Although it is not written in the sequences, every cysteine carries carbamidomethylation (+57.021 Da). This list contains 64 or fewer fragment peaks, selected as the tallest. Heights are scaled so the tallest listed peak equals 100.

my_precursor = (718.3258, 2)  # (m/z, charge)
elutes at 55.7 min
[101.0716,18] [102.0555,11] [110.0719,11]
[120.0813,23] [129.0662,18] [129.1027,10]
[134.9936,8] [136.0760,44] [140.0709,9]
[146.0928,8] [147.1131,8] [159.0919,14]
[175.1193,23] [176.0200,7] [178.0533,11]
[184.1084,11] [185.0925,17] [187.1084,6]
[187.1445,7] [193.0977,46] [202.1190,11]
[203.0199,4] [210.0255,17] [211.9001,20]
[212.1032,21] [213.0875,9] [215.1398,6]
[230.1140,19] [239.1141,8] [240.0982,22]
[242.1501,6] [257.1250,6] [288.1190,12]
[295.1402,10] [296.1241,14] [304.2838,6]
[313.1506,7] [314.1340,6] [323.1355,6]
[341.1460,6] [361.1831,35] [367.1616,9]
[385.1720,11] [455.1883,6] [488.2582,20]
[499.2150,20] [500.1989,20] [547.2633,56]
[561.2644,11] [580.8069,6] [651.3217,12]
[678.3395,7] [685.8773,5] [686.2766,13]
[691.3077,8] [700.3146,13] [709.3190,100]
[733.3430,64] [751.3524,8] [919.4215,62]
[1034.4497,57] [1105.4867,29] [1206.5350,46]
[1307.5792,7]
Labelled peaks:
175.1193 → y1
361.1831 → y3
547.2633 → y4
733.3430 → y5
919.4215 → y6
1034.4497 → y7
1105.4867 → y8
1206.5350 → y9
1307.5792 → y10
230.1140 → b2
212.1032 → b2-H2O
213.0875 → b2-NH3
313.1506 → b3-H2O
314.1340 → b3-NH3
385.1720 → b4-NH3
499.2150 → b5-H2O
500.1989 → b5-NH3
686.2766 → b6-NH3
101.0716 → a1
202.1190 → a2
709.3190 → prec-H2O²⁺
288.1190 → TAD internal
102.0555 → Imm-E
159.0919 → Imm-W
Match: QTTADWWWGER (confidence 99%)
Elemental formula: C66H86N18O19; Monoisotopic mass: 1434.6317 Da; Precursor error: +3.7 ppm; Matched intensity: 58%; Species: Homo sapiens; Order not fixed by the main ion series: G9-E10

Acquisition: The biological source of the sample is Homo sapiens. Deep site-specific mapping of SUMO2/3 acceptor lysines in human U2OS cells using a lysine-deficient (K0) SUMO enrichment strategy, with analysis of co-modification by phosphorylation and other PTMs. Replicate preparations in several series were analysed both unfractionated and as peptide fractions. Conditions of this sample: strain: U2OS; material: cells; method: Q Exactive HF; fraction: F3. The peptides result from digestion with trypsin. The peptide ions were fragmented by HCD.